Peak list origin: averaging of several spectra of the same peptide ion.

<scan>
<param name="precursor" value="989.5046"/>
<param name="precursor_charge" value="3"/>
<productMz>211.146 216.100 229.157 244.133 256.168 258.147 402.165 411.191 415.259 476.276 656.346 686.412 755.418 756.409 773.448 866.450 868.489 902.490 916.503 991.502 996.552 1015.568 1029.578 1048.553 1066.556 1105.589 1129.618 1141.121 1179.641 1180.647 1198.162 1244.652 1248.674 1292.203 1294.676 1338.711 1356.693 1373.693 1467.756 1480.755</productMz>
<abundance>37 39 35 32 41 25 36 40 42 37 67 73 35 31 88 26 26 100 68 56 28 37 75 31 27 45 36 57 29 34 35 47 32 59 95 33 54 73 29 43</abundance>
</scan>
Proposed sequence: NTDAITIHSILDWIEDNLESPLSLEK
Chance of being right: 99%
Modifications: none; Formula: C131H208N32O46; Explained intensity: 50%; Bond coverage: 15 of 25; Protein's organism: Escherichia coli; Residues the ladder does not order: N1-T2, D3-A4, I5-H8, S9-I10, P21-L22, S23-K26
Interpreted peaks: 902.490 y(8) | 1294.676 b(12) | 773.448 y(7) | 686.412 y(6) | 1373.693 y(12) | 1244.652 y(11) | 1480.755 b(13) | 216.100 b(2) | 211.146 int(PL) | 476.276 y(4) | 1015.568 y(9) | 1129.618 y(10) | 402.165 b(4) | 1180.647 b(11)+i | 1048.553 b(10)-H2O | 1179.641 b(11) | 1066.556 b(10) | 866.450 b(8) | 258.147 y(2)-H2O

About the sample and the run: Sampled organism(s): Escherichia coli. The method of fragmentation was HCD.